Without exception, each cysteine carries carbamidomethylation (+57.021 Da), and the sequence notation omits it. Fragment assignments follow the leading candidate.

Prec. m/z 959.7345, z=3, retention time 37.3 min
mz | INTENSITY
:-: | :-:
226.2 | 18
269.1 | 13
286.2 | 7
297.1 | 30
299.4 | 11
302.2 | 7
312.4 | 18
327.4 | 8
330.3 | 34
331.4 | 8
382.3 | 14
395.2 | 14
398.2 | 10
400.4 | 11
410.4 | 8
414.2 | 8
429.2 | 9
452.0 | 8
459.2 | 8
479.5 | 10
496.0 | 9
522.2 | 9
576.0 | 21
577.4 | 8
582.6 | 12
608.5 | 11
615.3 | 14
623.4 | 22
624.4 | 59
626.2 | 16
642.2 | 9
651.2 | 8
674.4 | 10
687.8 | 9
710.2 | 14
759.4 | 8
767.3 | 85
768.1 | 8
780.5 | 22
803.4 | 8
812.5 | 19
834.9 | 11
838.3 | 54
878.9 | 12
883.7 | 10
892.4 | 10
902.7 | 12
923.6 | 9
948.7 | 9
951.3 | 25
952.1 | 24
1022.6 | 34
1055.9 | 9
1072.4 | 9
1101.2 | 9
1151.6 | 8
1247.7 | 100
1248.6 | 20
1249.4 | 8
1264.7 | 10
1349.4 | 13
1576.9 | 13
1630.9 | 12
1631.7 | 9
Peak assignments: 623.4: y6, 710.2: y7, 767.3: y8, 838.3: y9, 951.3: y10, 1022.6: y11, 1247.7: y14, 624.4: y14++, 1576.9: y17, 1151.6: y24++, 651.2: b13++, 1055.9: b22++, 615.3: b7-H2O, 768.1: y8 iso1, 1248.6: y14 iso1
Call: SSSSNLGADDGYM[Oxidation]PMTPGAALAGSGSGSCR
Assignment confidence: 0.85
Lower-ranked matches: SSSSNLGADDGYMPM[Oxidation]TPGAALAGSGSGSCR, 0.05
Mods: oxidation on M13; Chemical formula: C113H181N35O47S3; Theoretical neutral mass: 2876.2011 Da; Precursor mass error: -6.8 ppm; Explained intensity: 44%; Cleavages seen: 9 of 29; Order not fixed by the main ion series: S1-L6, G7-M13, P14-T16, P17-A19, G25-R30

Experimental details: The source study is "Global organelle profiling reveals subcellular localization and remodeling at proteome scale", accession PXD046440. Species listed for the study: Homo sapiens and Human coronavirus OC43. Experimental condition: strain: HEK293; material: cells. Cleavage enzyme: trypsin. Setup: Orbitrap Fusion Lumos, HCD. The fragment scans are low resolution (about ±0.5 m/z).